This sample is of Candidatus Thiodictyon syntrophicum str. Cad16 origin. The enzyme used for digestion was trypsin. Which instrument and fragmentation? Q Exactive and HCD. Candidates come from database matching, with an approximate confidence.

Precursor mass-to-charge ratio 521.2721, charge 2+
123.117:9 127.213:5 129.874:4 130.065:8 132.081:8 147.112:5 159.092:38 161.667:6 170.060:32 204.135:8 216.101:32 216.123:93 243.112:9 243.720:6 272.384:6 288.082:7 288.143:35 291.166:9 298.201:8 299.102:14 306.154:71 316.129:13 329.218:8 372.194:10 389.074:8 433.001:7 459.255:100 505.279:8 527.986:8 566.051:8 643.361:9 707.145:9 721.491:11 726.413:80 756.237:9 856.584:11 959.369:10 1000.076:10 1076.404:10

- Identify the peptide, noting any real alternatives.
  WEGPLPASGK [0.99]

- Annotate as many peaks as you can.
  y5 459.255 | y8 726.413 | imm W 159.092 | b2 316.129 | y3 291.166 | y2 204.135 | y1 147.112

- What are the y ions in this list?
  y1, y2, y3, y5 and y8.

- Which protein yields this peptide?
  G-type lysozyme inhibitor (THSYN_02185, A0A2K8U2S4), residues 109 to 118.

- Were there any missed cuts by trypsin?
  It has none.

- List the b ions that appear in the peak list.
  b2.